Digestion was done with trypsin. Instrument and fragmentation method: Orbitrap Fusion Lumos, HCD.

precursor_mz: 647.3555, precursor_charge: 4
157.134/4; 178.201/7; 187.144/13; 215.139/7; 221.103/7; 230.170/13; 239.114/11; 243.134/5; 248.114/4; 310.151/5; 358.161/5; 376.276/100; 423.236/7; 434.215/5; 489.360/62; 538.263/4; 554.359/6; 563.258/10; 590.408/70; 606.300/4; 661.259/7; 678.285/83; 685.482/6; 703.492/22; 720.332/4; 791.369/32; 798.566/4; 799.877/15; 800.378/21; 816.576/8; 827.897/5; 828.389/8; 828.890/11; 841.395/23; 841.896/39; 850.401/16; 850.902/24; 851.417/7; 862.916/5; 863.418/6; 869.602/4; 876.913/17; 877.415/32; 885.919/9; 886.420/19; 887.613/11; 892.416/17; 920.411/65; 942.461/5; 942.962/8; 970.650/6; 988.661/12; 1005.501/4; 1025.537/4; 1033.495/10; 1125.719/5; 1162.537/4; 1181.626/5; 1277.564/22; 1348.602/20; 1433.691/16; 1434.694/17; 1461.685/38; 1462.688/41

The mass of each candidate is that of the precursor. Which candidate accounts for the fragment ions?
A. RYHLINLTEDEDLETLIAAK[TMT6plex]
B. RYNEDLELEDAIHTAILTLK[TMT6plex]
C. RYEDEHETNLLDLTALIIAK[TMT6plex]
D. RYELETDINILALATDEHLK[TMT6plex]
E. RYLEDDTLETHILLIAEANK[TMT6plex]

B. How many b and y ions match? 2 for A, 22 for B, 1 for C, 2 for D and 1 for E.

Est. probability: 0.99
Interpreted peaks:
y1	376.276
b5	678.285
y3	590.408
b7	920.411
y2	489.360
b12 13C	1462.688
b14-H2O^2 13C	841.896
b12	1461.685
b6	791.369
b15-H2O^2 13C	877.415
b14^2 13C	850.902
b14-H2O^2	841.395
y4	703.492
b10	1277.564
b13^2 13C	800.378
b11	1348.602
b15^2 13C	886.420
a12 13C	1434.694
a7	892.416
b15-H2O^2	876.913
b14^2	850.401
a12	1433.691
b13^2	799.877
internal-LT-CO	187.144
intact tag	230.170
y7	988.661
y6	887.613
internal-HT	239.114
b4	563.258
b8	1033.495
b15^2	885.919
y5	816.576
b16^2 13C	942.962
internal-LT	215.139
b5-NH3	661.259
internal-AIHT	423.236
internal-HT-H2O	221.103
y4-H2O	685.482
y8-H2O^2	554.359
y7-H2O	970.650
internal-EDL	358.161
internal-HTA	310.151
y8	1125.719
b3	434.215
internal-LE	243.134
b16^2	942.461
y5-H2O	798.566
b9	1162.537
y6-H2O	869.602
a8	1005.501